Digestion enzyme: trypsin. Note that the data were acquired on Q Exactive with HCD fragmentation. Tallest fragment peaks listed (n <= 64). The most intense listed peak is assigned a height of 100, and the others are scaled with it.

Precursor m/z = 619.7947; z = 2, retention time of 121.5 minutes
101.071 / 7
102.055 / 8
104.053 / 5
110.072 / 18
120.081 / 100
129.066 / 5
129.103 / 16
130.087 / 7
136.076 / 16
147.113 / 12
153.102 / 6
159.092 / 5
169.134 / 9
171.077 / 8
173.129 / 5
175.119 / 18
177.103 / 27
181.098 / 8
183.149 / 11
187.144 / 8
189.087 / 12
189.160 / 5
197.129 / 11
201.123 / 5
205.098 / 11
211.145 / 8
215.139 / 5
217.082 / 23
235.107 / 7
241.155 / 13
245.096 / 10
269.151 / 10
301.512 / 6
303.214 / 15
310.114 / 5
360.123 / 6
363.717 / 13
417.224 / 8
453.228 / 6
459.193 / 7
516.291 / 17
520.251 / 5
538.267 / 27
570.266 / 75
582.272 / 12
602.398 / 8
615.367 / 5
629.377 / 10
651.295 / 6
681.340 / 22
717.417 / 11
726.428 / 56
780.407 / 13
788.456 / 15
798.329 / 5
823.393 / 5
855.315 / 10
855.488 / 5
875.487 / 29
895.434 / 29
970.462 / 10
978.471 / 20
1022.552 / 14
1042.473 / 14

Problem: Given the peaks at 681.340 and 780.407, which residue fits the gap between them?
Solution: Spacing 99.067 -> valine (V), residue mass 99.068.

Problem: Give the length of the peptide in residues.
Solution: Length: 10 residues.

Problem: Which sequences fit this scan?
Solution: {"VPM[Oxidation]DVVEFMR": 0.90}

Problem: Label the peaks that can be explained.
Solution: E immonium = 102.055; M immonium = 104.053; F immonium = 120.081; a2 = 169.134; y1 = 175.119; b2 = 197.129; internal PM[Oxidation]D = 360.123; y3 = 453.228; b4 = 459.193; y9-CH4SO^2 = 538.267; y9^2 = 570.266; y4 = 582.272; y5 = 681.340; y6 = 780.407; y7 = 895.434; y8-CH4SO = 978.471; y8 = 1042.473